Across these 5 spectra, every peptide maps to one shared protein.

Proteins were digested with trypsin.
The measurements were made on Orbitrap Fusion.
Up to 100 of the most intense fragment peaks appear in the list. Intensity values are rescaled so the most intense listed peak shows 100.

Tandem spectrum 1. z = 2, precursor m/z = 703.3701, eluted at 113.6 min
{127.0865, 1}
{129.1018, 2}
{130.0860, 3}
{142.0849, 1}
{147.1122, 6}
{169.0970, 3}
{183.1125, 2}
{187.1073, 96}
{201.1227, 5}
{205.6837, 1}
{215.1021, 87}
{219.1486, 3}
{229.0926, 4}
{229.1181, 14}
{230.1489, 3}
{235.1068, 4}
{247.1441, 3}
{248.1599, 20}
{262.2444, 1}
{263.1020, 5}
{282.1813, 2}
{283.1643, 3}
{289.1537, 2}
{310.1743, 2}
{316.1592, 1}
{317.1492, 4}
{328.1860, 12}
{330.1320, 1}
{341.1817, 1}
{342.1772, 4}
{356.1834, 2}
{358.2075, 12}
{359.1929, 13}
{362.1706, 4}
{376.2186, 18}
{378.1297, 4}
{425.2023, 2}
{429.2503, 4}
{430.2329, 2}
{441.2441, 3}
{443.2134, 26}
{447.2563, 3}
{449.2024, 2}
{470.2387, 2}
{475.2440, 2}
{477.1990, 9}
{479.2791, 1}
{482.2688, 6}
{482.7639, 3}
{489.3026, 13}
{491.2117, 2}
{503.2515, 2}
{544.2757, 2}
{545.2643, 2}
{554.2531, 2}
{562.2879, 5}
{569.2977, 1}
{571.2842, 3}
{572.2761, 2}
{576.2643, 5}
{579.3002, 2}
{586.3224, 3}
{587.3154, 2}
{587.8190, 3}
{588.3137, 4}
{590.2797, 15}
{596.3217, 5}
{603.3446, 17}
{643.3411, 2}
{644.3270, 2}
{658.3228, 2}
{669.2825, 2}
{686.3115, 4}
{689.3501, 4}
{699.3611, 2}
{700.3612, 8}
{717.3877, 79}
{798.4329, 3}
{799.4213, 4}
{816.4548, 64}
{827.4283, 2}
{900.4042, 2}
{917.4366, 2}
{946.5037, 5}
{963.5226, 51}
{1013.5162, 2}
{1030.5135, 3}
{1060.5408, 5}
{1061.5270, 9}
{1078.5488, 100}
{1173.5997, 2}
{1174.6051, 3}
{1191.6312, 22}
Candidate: DVIDFVNNIQTK
Confidence: confident
Peak assignments: [(147.1122, "y1+"), (248.1599, "y2+"), (376.2186, "y3+"), (489.3026, "y4+"), (603.3446, "y5+"), (717.3877, "y6+"), (359.1929, "y6++"), (816.4548, "y7+"), (963.5226, "y8+"), (482.2688, "y8++"), (1078.5488, "y9+"), (1191.6312, "y10+"), (596.3217, "y10++"), (215.1021, "b2+"), (328.1860, "b3+"), (443.2134, "b4+"), (590.2797, "b5+"), (689.3501, "b6+"), (917.4366, "b8+"), (1030.5135, "b9+"), (129.1018, "y1-H2O+"), (130.0860, "y1-NH3+"), (230.1489, "y2-H2O+"), (358.2075, "y3-H2O+"), (586.3224, "y5-NH3+"), (700.3612, "y6-NH3+"), (799.4213, "y7-NH3+"), (946.5037, "y8-NH3+"), (1060.5408, "y9-H2O+"), (1061.5270, "y9-NH3+"), (1174.6051, "y10-NH3+"), (587.3154, "y10-H2O++"), (310.1743, "b3-H2O+"), (425.2023, "b4-H2O+"), (572.2761, "b5-H2O+"), (900.4042, "b8-NH3+"), (187.1073, "a2+"), (562.2879, "a5+"), (201.1227, "internal-ID-CO"), (219.1486, "internal-FV-CO"), (229.0926, "internal-NN"), (229.1181, "internal-ID"), (235.1068, "internal-DF-CO"), (247.1441, "internal-FV"), (263.1020, "internal-DF"), (342.1772, "internal-NNI"), (362.1706, "internal-DFV"), (441.2441, "internal-VNNI"), (587.8190, "y10-H2O++ iso1")]

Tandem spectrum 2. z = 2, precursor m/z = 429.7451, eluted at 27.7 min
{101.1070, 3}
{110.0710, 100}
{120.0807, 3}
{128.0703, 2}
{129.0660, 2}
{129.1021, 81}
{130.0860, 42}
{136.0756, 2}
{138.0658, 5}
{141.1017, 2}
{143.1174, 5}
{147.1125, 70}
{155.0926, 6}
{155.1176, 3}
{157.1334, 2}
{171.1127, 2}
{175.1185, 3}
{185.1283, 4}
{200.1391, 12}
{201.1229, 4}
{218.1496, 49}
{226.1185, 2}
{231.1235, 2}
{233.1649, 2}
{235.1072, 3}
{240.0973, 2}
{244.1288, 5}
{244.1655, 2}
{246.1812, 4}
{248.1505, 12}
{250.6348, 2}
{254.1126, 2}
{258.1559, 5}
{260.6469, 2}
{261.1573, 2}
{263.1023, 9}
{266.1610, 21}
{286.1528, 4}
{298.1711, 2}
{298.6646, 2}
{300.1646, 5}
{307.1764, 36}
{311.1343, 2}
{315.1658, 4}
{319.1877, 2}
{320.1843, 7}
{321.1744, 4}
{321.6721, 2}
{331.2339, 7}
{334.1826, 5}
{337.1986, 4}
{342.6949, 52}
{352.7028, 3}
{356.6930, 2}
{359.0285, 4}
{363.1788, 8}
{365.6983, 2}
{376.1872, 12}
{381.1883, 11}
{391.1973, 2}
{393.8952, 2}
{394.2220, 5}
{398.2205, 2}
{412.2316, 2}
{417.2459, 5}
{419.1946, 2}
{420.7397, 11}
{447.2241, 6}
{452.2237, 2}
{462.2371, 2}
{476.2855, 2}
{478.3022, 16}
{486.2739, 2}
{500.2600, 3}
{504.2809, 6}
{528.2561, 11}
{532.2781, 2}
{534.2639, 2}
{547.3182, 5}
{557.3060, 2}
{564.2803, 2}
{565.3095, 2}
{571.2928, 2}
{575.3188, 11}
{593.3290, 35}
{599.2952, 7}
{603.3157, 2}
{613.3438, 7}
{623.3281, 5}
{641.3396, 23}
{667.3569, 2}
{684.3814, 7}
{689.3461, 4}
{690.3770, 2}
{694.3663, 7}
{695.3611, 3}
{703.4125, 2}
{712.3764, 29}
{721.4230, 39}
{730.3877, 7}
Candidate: HKDFLAK
Confidence: confident
Peak assignments: [(147.1125, "y1+"), (218.1496, "y2+"), (331.2339, "y3+"), (478.3022, "y4+"), (593.3290, "y5+"), (721.4230, "y6+"), (266.1610, "b2+"), (381.1883, "b3+"), (528.2561, "b4+"), (641.3396, "b5+"), (321.1744, "b5++"), (712.3764, "b6+"), (356.6930, "b6++"), (129.1021, "y1-H2O+"), (130.0860, "y1-NH3+"), (200.1391, "y2-H2O+"), (201.1229, "y2-NH3+"), (575.3188, "y5-H2O+"), (703.4125, "y6-H2O+"), (352.7028, "y6-NH3++"), (248.1505, "b2-H2O+"), (363.1788, "b3-H2O+"), (623.3281, "b5-H2O+"), (694.3663, "b6-H2O+"), (500.2600, "a4+"), (613.3438, "a5+"), (684.3814, "a6+"), (420.7397, "precursor-H2O++"), (157.1334, "internal-LA-CO"), (185.1283, "internal-LA"), (233.1649, "internal-FL-CO"), (235.1072, "internal-DF-CO"), (244.1288, "internal-KD"), (261.1573, "internal-FL"), (263.1023, "internal-DF"), (376.1872, "internal-DFL"), (391.1973, "internal-KDF"), (447.2241, "internal-DFLA"), (504.2809, "internal-KDFL"), (101.1070, "K immonium"), (110.0710, "H immonium"), (120.0807, "F immonium")]

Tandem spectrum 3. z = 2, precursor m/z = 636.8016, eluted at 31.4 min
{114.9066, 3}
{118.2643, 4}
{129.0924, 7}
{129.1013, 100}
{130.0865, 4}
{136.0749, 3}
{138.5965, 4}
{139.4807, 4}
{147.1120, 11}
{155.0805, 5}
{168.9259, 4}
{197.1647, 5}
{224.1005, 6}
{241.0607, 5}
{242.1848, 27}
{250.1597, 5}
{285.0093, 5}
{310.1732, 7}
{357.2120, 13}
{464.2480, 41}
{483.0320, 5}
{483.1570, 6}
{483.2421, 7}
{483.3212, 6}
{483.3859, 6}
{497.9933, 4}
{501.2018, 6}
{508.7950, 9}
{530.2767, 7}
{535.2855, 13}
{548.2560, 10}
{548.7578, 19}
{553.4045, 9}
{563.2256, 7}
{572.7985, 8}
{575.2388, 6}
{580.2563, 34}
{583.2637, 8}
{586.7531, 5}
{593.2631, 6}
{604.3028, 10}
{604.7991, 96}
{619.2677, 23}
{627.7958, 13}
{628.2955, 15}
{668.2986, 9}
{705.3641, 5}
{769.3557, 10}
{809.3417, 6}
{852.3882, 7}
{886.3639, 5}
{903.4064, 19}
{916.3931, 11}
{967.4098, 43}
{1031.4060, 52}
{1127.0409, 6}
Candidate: LKDM(ox)TGM(ox)PGYK
Confidence: confident
Peak assignments: [(147.1120, "y1+"), (310.1732, "y2+"), (464.2480, "y4+"), (668.2986, "y6+"), (769.3557, "y7+"), (916.3931, "y8+"), (1031.4060, "y9+"), (580.2563, "y10++"), (242.1848, "b2+"), (357.2120, "b3+"), (809.3417, "b7+"), (129.1013, "y1-H2O+"), (130.0865, "y1-NH3+"), (604.3028, "y6-CH4SO+"), (852.3882, "y8-CH4SO+"), (967.4098, "y9-CH4SO+"), (548.2560, "y10-CH4SO++"), (604.7991, "precursor-CH4SO++"), (627.7958, "precursor-H2O++"), (628.2955, "precursor-NH3++"), (136.0749, "Y immonium")]

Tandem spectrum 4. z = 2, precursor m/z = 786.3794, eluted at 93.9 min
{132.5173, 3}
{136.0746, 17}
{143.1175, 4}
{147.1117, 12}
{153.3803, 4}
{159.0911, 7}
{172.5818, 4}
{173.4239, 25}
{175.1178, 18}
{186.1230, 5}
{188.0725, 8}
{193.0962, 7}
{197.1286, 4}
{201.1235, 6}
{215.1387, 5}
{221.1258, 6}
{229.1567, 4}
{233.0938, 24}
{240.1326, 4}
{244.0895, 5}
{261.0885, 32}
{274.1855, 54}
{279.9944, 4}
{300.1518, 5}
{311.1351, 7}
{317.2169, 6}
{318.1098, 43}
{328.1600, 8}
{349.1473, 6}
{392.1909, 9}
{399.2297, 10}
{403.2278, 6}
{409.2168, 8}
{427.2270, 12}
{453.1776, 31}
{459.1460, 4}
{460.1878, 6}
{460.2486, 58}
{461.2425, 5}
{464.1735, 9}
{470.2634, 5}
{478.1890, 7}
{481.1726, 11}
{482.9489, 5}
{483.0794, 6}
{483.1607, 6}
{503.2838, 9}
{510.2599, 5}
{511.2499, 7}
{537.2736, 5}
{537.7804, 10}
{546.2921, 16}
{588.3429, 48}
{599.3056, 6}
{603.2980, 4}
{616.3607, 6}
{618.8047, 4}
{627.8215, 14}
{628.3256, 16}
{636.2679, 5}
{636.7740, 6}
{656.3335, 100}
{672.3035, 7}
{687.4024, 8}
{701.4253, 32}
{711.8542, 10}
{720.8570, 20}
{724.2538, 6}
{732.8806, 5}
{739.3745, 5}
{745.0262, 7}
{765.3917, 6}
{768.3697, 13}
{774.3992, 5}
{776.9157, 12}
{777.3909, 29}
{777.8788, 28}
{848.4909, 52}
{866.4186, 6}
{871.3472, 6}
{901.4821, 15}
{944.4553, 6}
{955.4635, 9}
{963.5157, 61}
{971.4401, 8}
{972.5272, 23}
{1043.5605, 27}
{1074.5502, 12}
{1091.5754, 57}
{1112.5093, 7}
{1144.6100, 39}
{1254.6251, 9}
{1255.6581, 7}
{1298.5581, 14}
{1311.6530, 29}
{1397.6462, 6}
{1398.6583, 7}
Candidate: MEGYQDFLKGEVR
Confidence: confident
Peak assignments: [(175.1178, "y1+"), (274.1855, "y2+"), (403.2278, "y3+"), (460.2486, "y4+"), (588.3429, "y5+"), (701.4253, "y6+"), (848.4909, "y7+"), (963.5157, "y8+"), (1091.5754, "y9+"), (546.2921, "y9++"), (1254.6251, "y10+"), (627.8215, "y10++"), (1311.6530, "y11+"), (656.3335, "y11++"), (720.8570, "y12++"), (261.0885, "b2+"), (318.1098, "b3+"), (481.1726, "b4+"), (724.2538, "b6+"), (1112.5093, "b9+"), (1298.5581, "b11+"), (1397.6462, "b12+"), (1074.5502, "y9-NH3+"), (537.7804, "y9-NH3++"), (711.8542, "y12-H2O++"), (233.0938, "a2+"), (453.1776, "a4+"), (186.1230, "internal-KG"), (244.0895, "internal-QD"), (349.1473, "internal-GYQ"), (464.1735, "internal-GYQD"), (478.1890, "internal-EGYQ"), (136.0746, "Y immonium"), (628.3256, "y10++ iso1"), (1398.6583, "b12+ iso1")]

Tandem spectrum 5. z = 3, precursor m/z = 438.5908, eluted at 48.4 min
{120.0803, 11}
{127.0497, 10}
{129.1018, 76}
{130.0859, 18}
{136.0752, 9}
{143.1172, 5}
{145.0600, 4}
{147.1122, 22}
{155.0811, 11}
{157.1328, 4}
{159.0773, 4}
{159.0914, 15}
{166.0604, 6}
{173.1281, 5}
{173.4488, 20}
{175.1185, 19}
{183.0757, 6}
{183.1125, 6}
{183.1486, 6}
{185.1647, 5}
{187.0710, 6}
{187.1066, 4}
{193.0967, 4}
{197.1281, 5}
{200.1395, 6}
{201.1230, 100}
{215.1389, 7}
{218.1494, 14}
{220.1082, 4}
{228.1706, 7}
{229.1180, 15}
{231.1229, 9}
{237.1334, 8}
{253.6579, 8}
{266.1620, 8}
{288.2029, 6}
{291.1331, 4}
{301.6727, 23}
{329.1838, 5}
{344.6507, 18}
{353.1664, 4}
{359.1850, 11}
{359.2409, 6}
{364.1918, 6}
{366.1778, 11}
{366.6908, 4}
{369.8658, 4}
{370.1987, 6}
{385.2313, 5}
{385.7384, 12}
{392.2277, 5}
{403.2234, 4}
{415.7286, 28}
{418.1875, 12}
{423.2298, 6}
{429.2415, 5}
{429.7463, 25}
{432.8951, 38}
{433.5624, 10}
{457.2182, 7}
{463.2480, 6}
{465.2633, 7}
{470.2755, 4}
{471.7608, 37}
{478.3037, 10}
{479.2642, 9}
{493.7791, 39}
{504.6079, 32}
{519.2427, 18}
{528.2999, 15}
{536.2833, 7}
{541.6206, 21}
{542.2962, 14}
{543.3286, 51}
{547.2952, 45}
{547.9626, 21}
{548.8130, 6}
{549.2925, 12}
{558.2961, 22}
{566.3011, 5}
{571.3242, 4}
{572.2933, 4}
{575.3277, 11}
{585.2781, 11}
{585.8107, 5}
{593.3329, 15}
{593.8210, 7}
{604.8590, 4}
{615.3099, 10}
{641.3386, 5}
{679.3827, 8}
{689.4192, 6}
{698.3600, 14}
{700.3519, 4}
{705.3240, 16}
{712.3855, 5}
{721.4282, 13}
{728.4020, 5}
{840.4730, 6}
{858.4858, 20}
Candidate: DIVKHKDFLAK
Confidence: confident
Peak assignments: [(147.1122, "y1+"), (218.1494, "y2+"), (478.3037, "y4+"), (858.4858, "y7+"), (429.7463, "y7++"), (543.3286, "y9++"), (229.1180, "b2+"), (593.3329, "b5+"), (721.4282, "b6+"), (548.8130, "b9++"), (129.1018, "y1-H2O+"), (130.0859, "y1-NH3+"), (200.1395, "y2-H2O+"), (840.4730, "y7-H2O+"), (575.3277, "b5-H2O+"), (201.1230, "a2+"), (120.0803, "F immonium")]

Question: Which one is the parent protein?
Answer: Pyruvate synthase (nifJ, C0D1Y1, [Clostridium] asparagiforme).

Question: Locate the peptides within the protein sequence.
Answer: DVIDFVNNIQTK (175-186), LKDMTGMPGYK (266-276), DIVKHKDFLAK (490-500), HKDFLAK (494-500), MEGYQDFLKGEVR (664-676).

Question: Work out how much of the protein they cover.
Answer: They cover 47 of 716 residues (7%).